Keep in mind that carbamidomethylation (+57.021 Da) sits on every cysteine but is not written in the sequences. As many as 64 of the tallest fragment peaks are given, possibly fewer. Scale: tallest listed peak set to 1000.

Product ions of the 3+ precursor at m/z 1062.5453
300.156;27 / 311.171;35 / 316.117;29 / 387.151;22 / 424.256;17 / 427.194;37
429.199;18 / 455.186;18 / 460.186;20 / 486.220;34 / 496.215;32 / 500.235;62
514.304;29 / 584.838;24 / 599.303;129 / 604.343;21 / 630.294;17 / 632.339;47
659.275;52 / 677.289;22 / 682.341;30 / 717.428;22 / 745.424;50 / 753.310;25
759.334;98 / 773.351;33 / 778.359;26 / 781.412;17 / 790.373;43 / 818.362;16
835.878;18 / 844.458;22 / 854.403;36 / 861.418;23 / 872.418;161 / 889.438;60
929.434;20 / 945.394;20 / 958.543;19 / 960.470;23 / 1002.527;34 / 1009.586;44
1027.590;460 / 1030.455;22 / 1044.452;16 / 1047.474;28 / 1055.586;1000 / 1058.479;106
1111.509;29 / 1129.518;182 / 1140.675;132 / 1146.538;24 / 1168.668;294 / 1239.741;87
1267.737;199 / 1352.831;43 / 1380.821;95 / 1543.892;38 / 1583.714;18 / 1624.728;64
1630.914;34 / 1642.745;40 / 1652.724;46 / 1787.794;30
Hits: no confident match
Observed mass: 3184.614 Da

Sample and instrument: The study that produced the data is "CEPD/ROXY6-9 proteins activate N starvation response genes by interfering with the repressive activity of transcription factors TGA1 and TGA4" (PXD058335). Organism: Arabidopsis thaliana. Experimental condition: strain: Col-0; material: root; treatment: biotin 150 µM, 1 h; extract: streptavidin pull-down of biotinylated proteins. The protease here was trypsin. Spectrometer: Q Exactive HF. The peak lists were processed by MaxQuant, which moves fragments of known charge to their 1+ m/z.